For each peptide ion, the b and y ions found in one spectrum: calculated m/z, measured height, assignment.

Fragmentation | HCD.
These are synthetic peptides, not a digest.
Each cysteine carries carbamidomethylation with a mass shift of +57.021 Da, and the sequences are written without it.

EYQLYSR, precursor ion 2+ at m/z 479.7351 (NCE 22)
175.119 (52) [y1]
262.151 (567) [y2]
293.113 (93) [b2]
333.682 (155) [y5(2+)]
415.214 (62) [y6(2+)]
421.172 (82) [b3]
425.214 (1000) [y3]
534.256 (21) [b4]
538.298 (804) [y4]
666.357 (526) [y5]

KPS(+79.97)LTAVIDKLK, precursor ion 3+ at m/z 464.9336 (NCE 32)
147.113 (90) [y1]
194.650 (10) [y3(2+)]
226.155 (200) [b2]
260.197 (190) [y2]
308.705 (160) [y5(2+)]
358.239 (60) [y6(2+)]
388.292 (230) [y3]
393.758 (10) [y7(2+)]
503.319 (730) [y4]
506.237 (20) [b4]
607.285 (110) [b5]
616.403 (1000) [y5]
678.322 (590) [b6]
715.471 (190) [y6]
777.391 (260) [b7]
786.508 (70) [y7]
887.556 (10) [y8]
890.475 (10) [b8]
1005.502 (10) [b9]

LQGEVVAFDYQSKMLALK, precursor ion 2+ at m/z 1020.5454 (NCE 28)
242.150 (500) [b2]
331.234 (250) [y3]
428.214 (375) [b4]
527.282 (250) [b5]
626.351 (250) [b6]
697.388 (250) [b7]
899.974 (625) [y16(2+)]
959.483 (250) [b9]
1081.607 (375) [y9]
1196.634 (500) [y10]
1343.703 (625) [y11]
1414.740 (1000) [y12]
1513.808 (375) [y13]

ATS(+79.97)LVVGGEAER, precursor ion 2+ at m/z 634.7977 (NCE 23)
173.092 (30) [b2]
175.119 (20) [y1]
340.090 (40) [b3]
375.199 (30) [y3]
408.714 (10) [y8(2+)]
453.174 (40) [b4]
504.241 (20) [y4]
548.755 (20) [y10(2+)]
552.243 (330) [b5]
561.263 (140) [y5]
618.284 (780) [y6]
651.311 (90) [b6]
708.333 (30) [b7]
717.353 (1000) [y7]
816.421 (330) [y8]
929.505 (50) [y9]
1096.503 (50) [y10]

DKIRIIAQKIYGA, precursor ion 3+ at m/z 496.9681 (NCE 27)
147.076 (167) [y2]
244.129 (111) [b2]
310.140 (167) [y3]
313.703 (111) [b5(2+)]
370.245 (222) [b6(2+)]
405.763 (56) [b7(2+)]
533.840 (167) [b9(2+)]
551.319 (111) [y5]
566.846 (167) [y10(2+)]
590.382 (222) [b10(2+)]
623.388 (1000) [y11(2+)]
626.398 (56) [b5]
671.914 (111) [b11(2+)]
679.377 (111) [y6]
750.414 (222) [y7]

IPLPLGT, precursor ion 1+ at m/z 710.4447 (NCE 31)
211.144 (600) [b2]
324.228 (120) [b3]
387.224 (1000) [y4]
421.281 (90) [b4]
500.308 (110) [y5]
534.365 (80) [b5]
597.361 (140) [y6]

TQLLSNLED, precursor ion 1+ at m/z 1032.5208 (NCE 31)
230.114 (940) [b2]
263.087 (40) [y2]
343.198 (1000) [b3]
376.171 (50) [y3]
456.282 (150) [b4]
543.314 (60) [b5]
577.246 (30) [y5]
657.357 (90) [b6]
690.330 (20) [y6]
770.441 (160) [b7]
803.415 (20) [y7]

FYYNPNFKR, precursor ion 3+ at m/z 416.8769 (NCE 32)
175.119 (228) [y1]
282.666 (18) [y4(2+)]
303.214 (53) [y2]
311.139 (70) [b2]
331.193 (421) [y5(2+)]
388.214 (88) [y6(2+)]
450.282 (140) [y3]
469.746 (35) [y7(2+)]
564.325 (140) [y4]
661.378 (1000) [y5]
775.421 (263) [y6]
938.484 (53) [y7]

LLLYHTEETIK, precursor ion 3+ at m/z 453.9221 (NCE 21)
147.113 (20) [y1]
227.175 (160) [b2]
429.222 (120) [y7(2+)]
510.753 (120) [y8(2+)]
567.295 (1000) [y9(2+)]
623.838 (410) [y10(2+)]
720.377 (40) [y6]
857.436 (30) [y7]

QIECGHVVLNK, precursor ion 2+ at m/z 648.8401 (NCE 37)
147.113 (546) [y1]
242.150 (186) [b2]
261.156 (1000) [y2]
371.193 (93) [b3]
374.240 (495) [y3]
463.747 (72) [y8(2+)]
473.308 (412) [y4]
528.269 (62) [y9(2+)]
572.377 (155) [y5]
709.436 (52) [y6]
725.304 (124) [b6]
766.457 (217) [y7]
824.372 (103) [b7]
923.440 (124) [b8]
926.488 (217) [y8]
1055.530 (320) [y9]

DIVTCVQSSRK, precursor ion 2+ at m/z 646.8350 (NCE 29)
147.113 (1000) [y1]
229.118 (880) [b2]
328.187 (270) [b3]
429.234 (170) [b4]
432.721 (150) [y7(2+)]
483.245 (550) [y8(2+)]
532.779 (830) [y9(2+)]
589.322 (530) [y10(2+)]
605.337 (430) [y5]
688.333 (120) [b6]
704.405 (230) [y6]
864.436 (460) [y7]
965.483 (820) [y8]
1064.552 (380) [y9]